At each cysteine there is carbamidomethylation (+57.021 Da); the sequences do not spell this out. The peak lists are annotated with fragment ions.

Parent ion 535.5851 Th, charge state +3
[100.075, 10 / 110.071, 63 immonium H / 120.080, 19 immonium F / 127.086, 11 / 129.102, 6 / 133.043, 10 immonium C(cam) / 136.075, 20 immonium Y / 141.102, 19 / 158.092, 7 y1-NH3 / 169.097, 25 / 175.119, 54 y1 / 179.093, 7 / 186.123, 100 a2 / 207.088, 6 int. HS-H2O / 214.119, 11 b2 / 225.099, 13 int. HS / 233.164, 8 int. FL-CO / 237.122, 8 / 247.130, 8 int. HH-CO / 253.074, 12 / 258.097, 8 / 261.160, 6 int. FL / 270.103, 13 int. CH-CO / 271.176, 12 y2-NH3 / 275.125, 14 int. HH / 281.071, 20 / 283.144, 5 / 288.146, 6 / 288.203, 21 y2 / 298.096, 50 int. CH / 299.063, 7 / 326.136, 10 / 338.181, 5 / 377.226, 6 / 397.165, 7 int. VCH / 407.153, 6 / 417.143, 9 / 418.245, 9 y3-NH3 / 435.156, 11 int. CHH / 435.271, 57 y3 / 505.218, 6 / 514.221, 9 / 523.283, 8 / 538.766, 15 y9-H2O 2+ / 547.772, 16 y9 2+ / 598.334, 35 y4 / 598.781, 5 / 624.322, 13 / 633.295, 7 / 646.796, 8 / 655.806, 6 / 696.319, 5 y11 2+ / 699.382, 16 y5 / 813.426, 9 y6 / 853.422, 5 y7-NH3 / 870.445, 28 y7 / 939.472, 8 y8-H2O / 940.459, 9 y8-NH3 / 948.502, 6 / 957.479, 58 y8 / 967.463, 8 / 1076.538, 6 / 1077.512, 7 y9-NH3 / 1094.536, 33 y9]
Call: NVCHHSGNTYFLR
Match probability: 99%
Mass error: +1.3 ppm | Protein: Set1/Ash2 histone methyltransferase complex subunit ASH2 (ASH2L, Q9UBL3) | Residues: 148-160 | Neutral mass: 1603.733 Da | Specificity: one end was not made by the enzyme

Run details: Organism of origin: Homo sapiens. Experimental condition: material: reconstituted MLL1-WRAD complex bound to H2B-ubiquitinated nucleosome; treatment: BS3 crosslinking. Proteins were digested with trypsin. The spectra were recorded on LTQ Orbitrap Elite.